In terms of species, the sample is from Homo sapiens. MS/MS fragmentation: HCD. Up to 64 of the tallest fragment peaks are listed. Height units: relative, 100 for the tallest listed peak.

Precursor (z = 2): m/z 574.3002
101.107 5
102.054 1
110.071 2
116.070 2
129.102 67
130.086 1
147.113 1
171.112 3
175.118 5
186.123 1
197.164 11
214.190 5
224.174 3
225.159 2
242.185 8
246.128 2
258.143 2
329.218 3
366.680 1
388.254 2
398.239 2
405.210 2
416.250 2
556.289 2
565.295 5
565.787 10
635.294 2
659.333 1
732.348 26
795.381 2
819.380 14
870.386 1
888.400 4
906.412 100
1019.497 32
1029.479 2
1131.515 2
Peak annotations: 175.118 y1; 405.210 y3; 635.294 y5; 732.348 y6; 366.680 y6²⁺; 819.380 y7; 906.412 y8; 1019.497 y9; 242.185 b2; 329.218 b3; 416.250 b4; 888.400 y8-H2O; 224.174 b2-H2O; 225.159 b2-NH3; 398.239 b4-H2O; 101.107 a1; 214.190 a2; 388.254 a4; 565.295 parent-H2O²⁺; 565.787 parent-NH3²⁺; 102.054 immonium E
Leading candidate: KISSPTETER, probability 0.99
Formula: C47H82N14O19
Theoretical neutral mass: 1146.5881 Da
Bonds covered: 7 of 9
Organism: Homo sapiens
Residues whose order the peaks leave open: T6-E7, T8-E9